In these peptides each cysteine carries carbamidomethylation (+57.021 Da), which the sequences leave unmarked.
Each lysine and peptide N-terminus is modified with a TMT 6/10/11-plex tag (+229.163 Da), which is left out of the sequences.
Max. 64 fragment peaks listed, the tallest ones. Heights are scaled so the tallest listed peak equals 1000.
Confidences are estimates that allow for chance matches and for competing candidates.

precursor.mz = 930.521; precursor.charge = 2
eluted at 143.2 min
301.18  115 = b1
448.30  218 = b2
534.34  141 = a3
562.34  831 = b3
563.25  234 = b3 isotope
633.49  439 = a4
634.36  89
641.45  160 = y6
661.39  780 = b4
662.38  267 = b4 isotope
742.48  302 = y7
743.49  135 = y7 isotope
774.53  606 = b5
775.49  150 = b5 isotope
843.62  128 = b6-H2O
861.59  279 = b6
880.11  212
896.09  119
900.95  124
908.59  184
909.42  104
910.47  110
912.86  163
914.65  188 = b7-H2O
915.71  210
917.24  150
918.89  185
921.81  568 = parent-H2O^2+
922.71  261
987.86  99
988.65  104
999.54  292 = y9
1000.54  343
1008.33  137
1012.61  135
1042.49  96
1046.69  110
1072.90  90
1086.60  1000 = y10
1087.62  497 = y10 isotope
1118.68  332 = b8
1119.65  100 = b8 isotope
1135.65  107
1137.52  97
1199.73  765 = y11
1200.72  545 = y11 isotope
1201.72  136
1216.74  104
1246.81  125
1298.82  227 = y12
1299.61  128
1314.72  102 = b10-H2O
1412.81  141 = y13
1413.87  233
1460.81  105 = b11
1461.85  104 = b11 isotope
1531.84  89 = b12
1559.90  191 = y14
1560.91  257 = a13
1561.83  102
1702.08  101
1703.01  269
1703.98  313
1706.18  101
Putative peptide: AFNVISAWTLQAGPR, probability 99%
Modified residues: only the fixed ones | Bond coverage: 10 of 14 | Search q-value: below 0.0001 | From protein: Metalloreductase STEAP3 (STEAP3, Q658P3) | Species: Homo sapiens | Observed mass: 1859.027 Da | Order taken from the database: A7-W8, L10-Q11, G13-R15

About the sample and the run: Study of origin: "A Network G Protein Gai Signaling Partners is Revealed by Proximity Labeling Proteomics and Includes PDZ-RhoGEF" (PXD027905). Sample species: Homo sapiens. Digested with trypsin. Instrument: Orbitrap Fusion, CID. Low-resolution MS/MS; allow 0.5 m/z on fragment masses.